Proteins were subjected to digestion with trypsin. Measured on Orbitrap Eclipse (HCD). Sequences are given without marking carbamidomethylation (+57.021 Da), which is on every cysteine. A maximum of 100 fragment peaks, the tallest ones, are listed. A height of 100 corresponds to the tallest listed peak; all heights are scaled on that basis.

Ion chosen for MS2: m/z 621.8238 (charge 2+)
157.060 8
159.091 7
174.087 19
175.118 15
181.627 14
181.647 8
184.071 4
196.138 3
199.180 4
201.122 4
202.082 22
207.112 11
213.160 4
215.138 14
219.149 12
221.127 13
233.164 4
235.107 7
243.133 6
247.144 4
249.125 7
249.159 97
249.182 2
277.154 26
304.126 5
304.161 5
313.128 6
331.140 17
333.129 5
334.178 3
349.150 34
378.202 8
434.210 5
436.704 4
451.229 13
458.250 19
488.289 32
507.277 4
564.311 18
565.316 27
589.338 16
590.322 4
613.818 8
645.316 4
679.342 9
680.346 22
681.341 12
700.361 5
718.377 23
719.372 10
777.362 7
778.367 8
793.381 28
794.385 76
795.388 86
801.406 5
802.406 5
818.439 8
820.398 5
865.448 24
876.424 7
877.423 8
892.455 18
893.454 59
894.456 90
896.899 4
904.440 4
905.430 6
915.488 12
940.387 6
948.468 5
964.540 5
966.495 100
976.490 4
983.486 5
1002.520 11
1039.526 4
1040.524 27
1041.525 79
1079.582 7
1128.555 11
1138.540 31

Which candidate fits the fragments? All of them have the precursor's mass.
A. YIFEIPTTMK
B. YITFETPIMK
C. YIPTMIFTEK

B, sequence YITFETPIMK. Tally of matched b and y ions: 3 for A, 8 for B and 4 for C.

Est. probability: 0.99
Ion assignments: a(2)+ at 249.16; b(2)+ at 277.15; b(3)+ at 378.20; y(4)+ at 488.29; y(5)+ at 589.34; y(6)+ at 718.38; y(7)+ at 865.45; y(8)+ at 966.50; y(9)+ at 1079.58